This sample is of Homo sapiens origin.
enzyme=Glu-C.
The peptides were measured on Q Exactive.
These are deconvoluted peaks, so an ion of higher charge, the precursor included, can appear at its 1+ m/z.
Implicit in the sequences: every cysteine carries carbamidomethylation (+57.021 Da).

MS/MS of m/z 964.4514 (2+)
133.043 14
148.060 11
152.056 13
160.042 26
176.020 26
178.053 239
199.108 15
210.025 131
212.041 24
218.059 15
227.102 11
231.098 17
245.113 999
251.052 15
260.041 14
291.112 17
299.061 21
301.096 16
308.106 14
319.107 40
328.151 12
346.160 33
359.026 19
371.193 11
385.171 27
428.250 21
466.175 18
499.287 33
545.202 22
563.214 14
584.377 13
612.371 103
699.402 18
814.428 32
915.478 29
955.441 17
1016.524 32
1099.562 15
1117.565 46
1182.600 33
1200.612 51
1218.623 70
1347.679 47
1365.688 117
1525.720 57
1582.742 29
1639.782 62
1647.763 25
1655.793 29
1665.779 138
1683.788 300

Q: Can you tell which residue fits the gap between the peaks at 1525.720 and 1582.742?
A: Difference 57.022, in line with glycine (G) (residue mass 57.021).

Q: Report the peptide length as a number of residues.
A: The peptide has 18 residues.

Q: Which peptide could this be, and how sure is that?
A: KEGIAISDTTTTFCGTPE (99%)

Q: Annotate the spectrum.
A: 148.060 = y(1) | 245.113 = y(2) | 346.160 = y(3) | 563.214 = y(5) | 428.250 = b(4) | 499.287 = b(5) | 612.371 = b(6) | 699.402 = b(7) | 814.428 = b(8) | 915.478 = b(9) | 1016.524 = b(10) | 1117.565 = b(11) | 1218.623 = b(12) | 1365.688 = b(13) | 1525.720 = b(14) | 1582.742 = b(15) | 1683.788 = b(16) | 227.102 = y(2)-18 | 328.151 = y(3)-18 | 385.171 = y(4)-18 | 545.202 = y(5)-18 | 1099.562 = b(11)-18 | 1200.612 = b(12)-18 | 1347.679 = b(13)-18 | 1665.779 = b(16)-18 | 584.377 = a(6) | 1655.793 = a(16) | 955.441 = precursor-18(2+) | 199.108 = internal-TP | 218.059 = internal-CG | 301.096 = internal-CGT-18 | 308.106 = internal-FC | 319.107 = internal-CGT | 371.193 = internal-EGIA | 466.175 = internal-TFCG | 133.043 = imm C(cam)

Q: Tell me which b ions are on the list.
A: b4, b5, b6, b7, b8, b9, b10, b11, b12, b13, b14, b15 and b16.

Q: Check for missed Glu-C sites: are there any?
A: 1: after E2.

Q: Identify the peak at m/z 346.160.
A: Identity of m/z 346.160: y(3) - the last 3 residues (TPE), charge 1+.